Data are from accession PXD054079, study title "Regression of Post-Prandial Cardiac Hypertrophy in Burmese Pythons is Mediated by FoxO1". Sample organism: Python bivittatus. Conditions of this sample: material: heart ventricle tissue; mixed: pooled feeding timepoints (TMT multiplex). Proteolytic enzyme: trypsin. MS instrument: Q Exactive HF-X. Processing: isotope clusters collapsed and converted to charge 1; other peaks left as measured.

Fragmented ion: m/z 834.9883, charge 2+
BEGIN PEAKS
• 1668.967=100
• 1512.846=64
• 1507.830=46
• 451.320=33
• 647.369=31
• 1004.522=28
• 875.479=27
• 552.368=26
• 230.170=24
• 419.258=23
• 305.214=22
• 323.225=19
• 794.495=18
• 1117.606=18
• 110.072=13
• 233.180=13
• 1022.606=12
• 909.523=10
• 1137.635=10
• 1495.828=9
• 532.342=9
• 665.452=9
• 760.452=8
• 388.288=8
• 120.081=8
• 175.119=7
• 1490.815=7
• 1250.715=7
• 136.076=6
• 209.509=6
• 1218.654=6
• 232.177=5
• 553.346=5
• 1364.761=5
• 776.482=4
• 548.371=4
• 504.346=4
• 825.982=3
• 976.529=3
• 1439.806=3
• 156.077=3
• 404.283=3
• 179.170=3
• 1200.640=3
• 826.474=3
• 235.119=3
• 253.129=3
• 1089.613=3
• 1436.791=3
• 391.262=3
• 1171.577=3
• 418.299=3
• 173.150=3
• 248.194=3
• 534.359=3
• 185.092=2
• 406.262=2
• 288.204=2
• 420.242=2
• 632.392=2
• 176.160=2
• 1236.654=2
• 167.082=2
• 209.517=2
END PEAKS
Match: [TMTpro]-NIDLDEITK[TMTpro]
Assignment confidence: high
PTMs: a TMTpro tag on the N-terminus and a TMTpro tag on K9
Molecular formula: C61[13C]14H127N13[15N]4O24
Precursor mass error: +1.8 ppm
Bonds covered: 8 of 8
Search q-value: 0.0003
Protein: Collagen alpha-3(VI) chain isoform X1 (COL6A3, A0A9F5IM57)
Taxon: Python bivittatus
Marked peaks:
1668.97 → precursor
451.32 → y1
647.37 → b3
1004.52 → b6
875.48 → b5
552.37 → y2
419.26 → b1
305.21 → whole tag
794.50 → y4
1117.61 → b7
1022.61 → y6
909.52 → y5
1137.64 → y7
532.34 → b2
665.45 → y3
760.45 → b4
1250.72 → y8
1218.65 → b8
776.48 → y4-H2O
504.35 → a2
825.98 → precursor-H2O 2+
976.53 → a6
1200.64 → b8-H2O
826.47 → precursor-NH3 2+
1089.61 → a7
391.26 → a1
534.36 → y2-H2O